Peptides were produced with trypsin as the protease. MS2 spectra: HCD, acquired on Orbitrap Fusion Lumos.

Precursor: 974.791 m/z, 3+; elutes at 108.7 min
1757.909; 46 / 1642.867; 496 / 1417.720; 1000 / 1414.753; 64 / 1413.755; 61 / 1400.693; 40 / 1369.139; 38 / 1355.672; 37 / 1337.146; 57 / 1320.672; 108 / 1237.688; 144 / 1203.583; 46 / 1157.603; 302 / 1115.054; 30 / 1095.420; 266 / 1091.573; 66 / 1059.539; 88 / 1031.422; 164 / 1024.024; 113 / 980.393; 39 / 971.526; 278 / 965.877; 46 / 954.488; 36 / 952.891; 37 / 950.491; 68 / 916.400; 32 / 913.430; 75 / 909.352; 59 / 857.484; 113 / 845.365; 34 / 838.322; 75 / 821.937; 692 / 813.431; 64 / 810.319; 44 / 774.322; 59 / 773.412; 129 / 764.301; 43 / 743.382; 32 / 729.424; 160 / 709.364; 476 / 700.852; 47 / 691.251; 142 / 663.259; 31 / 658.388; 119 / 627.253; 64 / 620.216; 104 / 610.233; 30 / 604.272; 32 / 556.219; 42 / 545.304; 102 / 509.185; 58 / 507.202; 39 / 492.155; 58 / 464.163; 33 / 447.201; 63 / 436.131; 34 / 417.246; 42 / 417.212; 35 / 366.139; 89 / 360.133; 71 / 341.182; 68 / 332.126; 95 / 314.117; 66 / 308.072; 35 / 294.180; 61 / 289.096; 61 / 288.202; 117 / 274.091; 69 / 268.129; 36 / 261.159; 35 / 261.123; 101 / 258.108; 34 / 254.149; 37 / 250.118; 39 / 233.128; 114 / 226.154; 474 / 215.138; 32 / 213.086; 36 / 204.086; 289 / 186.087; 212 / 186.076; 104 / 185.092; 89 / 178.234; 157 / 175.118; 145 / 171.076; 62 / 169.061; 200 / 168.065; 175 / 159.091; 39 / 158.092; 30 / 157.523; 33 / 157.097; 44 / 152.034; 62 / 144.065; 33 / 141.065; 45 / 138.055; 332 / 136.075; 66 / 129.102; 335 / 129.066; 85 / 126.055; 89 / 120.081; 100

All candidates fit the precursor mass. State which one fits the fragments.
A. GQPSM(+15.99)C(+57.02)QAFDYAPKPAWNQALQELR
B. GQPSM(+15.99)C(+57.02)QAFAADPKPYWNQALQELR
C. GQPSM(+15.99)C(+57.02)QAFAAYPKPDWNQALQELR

GQPSM(+15.99)C(+57.02)QAFAADPKPYWNQALQELR, candidate B. Matches (b and y ions) = 15 for A, 22 for B and 16 for C.

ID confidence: 0.99
Peak assignments:
1417.720,y(11)
821.937,y(13)++
1642.867,y(13)
709.364,y(11)++
226.154,PK internal
1157.603,y(9)
971.526,y(8)
186.087,b(2)
169.061,b(2)-NH3
729.424,y(6)
175.118,y(1)
691.251,PSM(+15.99)C(+57.02)QA internal
773.412,y(12)++
658.388,y(5)
288.202,y(2)
233.128,PY-CO internal
1024.024,y(17)++
857.484,y(7)
1320.672,y(10)
620.216,PSM(+15.99)C(+57.02)Q internal
545.304,y(4)
261.123,PY internal
120.081,imm. F
332.126,PSM(+15.99) internal
185.092,PS internal
1059.539,y(18)++
360.133,C(+57.02)QA internal
950.491,y(16)++
341.182,DPK internal
314.117,PSM(+15.99)-H2O internal
136.075,imm. Y
813.431,y(13)-NH3++
447.201,PYW internal
289.096,C(+57.02)Q internal
492.155,PSM(+15.99)C(+57.02) internal
1337.146,y(23)-CH4SO++
700.852,y(11)-NH3++
1757.909,y(14)
1203.583,y(20)++
157.097,PS-CO internal
417.246,y(3)
1400.693,y(11)-NH3
507.202,C(+57.02)QAF internal
159.091,imm. W
1369.139,y(23)++
213.086,DP internal
308.072,M(+15.99)C(+57.02) internal
436.131,M(+15.99)C(+57.02)Q internal
258.108,QE internal
1115.054,y(19)-NH3++
158.092,a(2)